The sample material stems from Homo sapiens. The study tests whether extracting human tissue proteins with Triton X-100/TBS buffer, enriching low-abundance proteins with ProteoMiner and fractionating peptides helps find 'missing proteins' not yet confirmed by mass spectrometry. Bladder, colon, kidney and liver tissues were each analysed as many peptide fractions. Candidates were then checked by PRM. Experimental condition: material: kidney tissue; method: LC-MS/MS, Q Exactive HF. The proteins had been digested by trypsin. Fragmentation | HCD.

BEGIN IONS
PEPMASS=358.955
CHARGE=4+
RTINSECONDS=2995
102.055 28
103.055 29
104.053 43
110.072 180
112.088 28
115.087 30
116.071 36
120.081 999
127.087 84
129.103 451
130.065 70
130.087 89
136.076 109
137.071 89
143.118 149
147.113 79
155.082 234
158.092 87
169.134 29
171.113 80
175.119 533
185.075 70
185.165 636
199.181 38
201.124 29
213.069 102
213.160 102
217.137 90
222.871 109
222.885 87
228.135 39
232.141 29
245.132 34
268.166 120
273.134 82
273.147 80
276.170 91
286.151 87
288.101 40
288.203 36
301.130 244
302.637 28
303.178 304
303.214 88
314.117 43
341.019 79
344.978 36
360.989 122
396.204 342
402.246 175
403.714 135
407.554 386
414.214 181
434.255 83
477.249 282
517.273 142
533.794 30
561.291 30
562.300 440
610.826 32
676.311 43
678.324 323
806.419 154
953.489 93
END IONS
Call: LVPGLFKDEMKR
Certainty: moderate, 70%
Competing matches: LVPGLFKN(deam)EMKR - very low, 20%
More than one peptide fits the precursor and some of the fragments.
Neutral mass: 1431.791 Da
Assigned peaks under the best match:
Imm-E 102.06
Imm-M 104.05
Imm-R-NH3 112.09
Imm-F 120.08
PG-CO internal 127.09
GL-CO internal 143.12
PG internal 155.08
y1-NH3 158.09
GL internal 171.11
y1 175.12
a2 185.17
b2 213.16
PGL internal 268.17
y4-H2O^2 273.15
FK internal 276.17
y2 303.21
y6^2 403.71
y10^3 407.55
y3 434.26
y7^2 477.25
y8^2 533.79
y9^2 562.30
y10^2 610.83
y5 678.32
y6 806.42
y7 953.49
Probable second peptide in the scan: HYLFDVQR (3+, m/z 359.85): b2 301.13, y2 303.18, y3 402.25, b3 414.21, y4 517.27, b5 676.31